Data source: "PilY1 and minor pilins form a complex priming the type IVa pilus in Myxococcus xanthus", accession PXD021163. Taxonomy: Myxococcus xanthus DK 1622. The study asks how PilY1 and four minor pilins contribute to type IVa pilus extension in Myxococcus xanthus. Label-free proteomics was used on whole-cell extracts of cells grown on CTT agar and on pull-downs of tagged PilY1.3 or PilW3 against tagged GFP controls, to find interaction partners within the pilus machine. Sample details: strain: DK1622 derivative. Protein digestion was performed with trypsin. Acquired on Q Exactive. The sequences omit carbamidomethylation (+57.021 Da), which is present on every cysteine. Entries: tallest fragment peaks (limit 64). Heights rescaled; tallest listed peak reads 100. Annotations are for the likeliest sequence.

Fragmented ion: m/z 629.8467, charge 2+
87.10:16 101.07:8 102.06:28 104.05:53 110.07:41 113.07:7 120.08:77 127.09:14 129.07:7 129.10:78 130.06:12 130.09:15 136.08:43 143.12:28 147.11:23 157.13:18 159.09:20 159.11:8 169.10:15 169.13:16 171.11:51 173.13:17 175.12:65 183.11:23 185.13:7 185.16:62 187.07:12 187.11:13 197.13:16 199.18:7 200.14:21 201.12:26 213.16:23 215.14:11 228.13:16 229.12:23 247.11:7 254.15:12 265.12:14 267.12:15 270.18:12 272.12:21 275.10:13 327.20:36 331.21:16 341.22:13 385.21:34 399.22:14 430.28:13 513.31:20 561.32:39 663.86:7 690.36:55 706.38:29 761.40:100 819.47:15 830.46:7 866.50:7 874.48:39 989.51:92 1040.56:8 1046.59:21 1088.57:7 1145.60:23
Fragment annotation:
mz,ion
175.12,y1
331.21,y3
430.28,y4
561.32,y5
690.36,y6
761.40,y7
874.48,y8
989.51,y9
1088.57,y10
1145.60,y11
171.11,b2
270.18,b3
385.21,b4
143.12,a2
272.12,int(GVD)
399.22,int(VDLA)
102.06,immonium E
104.05,immonium M
Peptide: LGVDLAEMVGVR
Certainty: 99%
Modifications: none
Formula: C54H95N15O17S
Calculated mass: 1257.6751 Da
Precursor error: +3.0 ppm
Bond coverage: 10 of 11
Protein match: Patatin-like phospholipase family protein (MXAN_3780, Q1D5W1)
Position in protein: 831-842
Precursor neutral mass: 1257.679 Da
Likely co-fragmented peptide: LVNLILM[Oxidation]DAIK [z=2] - y1 147.11, b2 213.16, b3 327.20, y6 706.38, y7 819.47, y9 1046.59